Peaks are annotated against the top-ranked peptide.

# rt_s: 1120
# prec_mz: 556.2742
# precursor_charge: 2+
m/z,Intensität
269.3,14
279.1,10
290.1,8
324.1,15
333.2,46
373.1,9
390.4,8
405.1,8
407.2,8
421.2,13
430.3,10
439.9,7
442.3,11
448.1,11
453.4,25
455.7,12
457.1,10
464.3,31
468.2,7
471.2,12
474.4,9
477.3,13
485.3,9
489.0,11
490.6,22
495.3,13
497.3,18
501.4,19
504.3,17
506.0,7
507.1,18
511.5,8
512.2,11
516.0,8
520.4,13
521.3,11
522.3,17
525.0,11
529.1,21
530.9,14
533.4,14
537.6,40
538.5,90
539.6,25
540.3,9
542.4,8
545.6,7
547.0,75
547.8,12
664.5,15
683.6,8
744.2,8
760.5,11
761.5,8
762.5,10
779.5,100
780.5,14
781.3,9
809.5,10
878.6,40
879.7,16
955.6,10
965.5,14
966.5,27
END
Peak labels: 333.2 (y3), 955.6 (y9), 430.3 (b4), 501.4 (b5), 779.5 (b7), 390.4 (b7++), 878.6 (b8), 439.9 (b8++), 965.5 (b9), 664.5 (b6 or y6-H2O), 547.0 (p-H2O++), 780.5 (b7 isotope), 879.7 (b8 isotope)
Interpretation: RGSEAYDVSK
ID confidence: 98%
Lower-ranked matches: none
Monoisotopic mass: 1110.5306 Da
Precursor mass error: +3.0 ppm
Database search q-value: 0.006
From protein: Rhamnose utilization protein RhaD (Predicted bifunctional aldolase and dehydrogenase)/NAD(P)-dependent dehydrogenase (Short-subunit alcohol dehydrogenase family) (HDF16_003978, A0A7W8E6H7)
Position in protein: 612-621
Observed mass: 1110.534 Da
Order taken from the database: G2-E4, Y6-D7

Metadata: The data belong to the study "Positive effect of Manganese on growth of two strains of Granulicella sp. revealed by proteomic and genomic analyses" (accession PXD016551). Species: Granulicella sp. Sample details: strain: WH15; genome: CP042596; material: cells (cytosolic protein extract); time: day 4 of growth; medium: PSYL5 medium. Peptides were generated by digestion with trypsin. Note that the data were acquired on LTQ Orbitrap Velos with CID fragmentation. Fragment tolerance: 0.5 m/z.